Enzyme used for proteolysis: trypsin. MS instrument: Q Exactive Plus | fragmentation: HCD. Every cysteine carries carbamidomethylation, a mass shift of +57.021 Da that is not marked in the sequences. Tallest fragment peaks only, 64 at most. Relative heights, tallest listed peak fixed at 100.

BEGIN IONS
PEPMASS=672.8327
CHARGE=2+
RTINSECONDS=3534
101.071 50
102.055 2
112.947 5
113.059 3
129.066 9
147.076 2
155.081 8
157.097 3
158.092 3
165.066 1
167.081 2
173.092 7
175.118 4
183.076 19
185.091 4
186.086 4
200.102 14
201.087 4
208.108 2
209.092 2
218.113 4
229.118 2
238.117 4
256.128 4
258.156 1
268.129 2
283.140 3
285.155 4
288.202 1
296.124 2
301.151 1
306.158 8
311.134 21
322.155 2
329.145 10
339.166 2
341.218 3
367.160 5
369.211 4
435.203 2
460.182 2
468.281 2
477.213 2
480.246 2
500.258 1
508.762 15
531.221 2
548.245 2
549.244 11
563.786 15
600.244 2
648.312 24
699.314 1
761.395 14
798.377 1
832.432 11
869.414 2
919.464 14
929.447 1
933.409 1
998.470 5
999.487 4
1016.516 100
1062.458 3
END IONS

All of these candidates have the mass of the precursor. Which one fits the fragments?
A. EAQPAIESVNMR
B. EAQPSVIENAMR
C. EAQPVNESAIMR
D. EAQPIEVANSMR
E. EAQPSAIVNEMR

E, peptide EAQPSAIVNEMR.

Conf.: secure
Annotation:
imm Q 101.071
a1+ 102.055
internal PS-CO 157.097
y1-NH3+ 158.092
internal PS-H2O 167.081
a2+ 173.092
y1+ 175.118
b2-H2O+ 183.076
internal PS 185.091
internal AQ 200.102
b2+ 201.087
internal PSA-H2O 238.117
internal PSA 256.128
a3+ 301.151
y2+ 306.158
b3-H2O+ 311.134
b3+ 329.145
internal PSAI 369.211
y3+ 435.203
internal PSAIV 468.281
y9++ 508.762
y4+ 549.244
y10-H2O++ 563.786
y5+ 648.312
y6+ 761.395
y7+ 832.432
y8+ 919.464
y9-NH3+ 999.487
y9+ 1016.516
Apparently also in the isolation window: NAVEAYVYDM[+15.9949]R, 2+, precursor 673.81. Ions: b2+ 186.086, b3+ 285.155, y2+ 322.155, y4+ 600.244, y5+ 699.314, y7+ 933.409, y8+ 1062.458